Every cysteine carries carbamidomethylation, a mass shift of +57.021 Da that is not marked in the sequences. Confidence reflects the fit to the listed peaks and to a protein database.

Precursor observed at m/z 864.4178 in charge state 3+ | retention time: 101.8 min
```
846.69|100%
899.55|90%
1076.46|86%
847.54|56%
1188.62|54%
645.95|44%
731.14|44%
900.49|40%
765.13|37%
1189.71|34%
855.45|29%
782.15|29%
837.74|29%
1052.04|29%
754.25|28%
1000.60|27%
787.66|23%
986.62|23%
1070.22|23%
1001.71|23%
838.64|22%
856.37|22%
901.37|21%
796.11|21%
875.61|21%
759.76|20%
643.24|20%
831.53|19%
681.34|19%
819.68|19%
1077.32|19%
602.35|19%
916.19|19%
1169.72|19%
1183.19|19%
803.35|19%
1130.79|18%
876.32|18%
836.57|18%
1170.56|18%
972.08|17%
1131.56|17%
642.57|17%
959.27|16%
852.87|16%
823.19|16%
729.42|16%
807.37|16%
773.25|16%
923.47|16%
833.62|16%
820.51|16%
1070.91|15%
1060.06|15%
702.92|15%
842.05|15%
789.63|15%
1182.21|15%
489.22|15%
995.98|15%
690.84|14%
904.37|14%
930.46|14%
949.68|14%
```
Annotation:
489.22	y4
602.35	y5
645.95	b12²⁺
731.14	b14²⁺
782.15	y14²⁺
899.55	y8
900.49	y8+i
1000.60	y9
1052.04	b20²⁺
1188.62	y11
1189.71	y11+i
First choice: IVTPSGCGEQNM[Oxidation]IGMTPTVIAVHY (0.90)
Mods: oxidation on M12
Mass error: +3.3 ppm
Explained intensity: 26%
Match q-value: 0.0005
Protein's organism: Homo sapiens
Measured neutral mass: 2590.232 Da

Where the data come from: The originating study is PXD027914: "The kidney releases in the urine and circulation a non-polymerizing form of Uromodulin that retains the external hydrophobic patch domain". The sample was sourced from Homo sapiens. Sample conditions: method: Orbitrap Fusion Lumos, chymotrypsin digest, CID. Peptides were generated by digestion with chymotrypsin. Ion dissociation was performed by CID. MS2 resolution: low (0.5 m/z tolerance).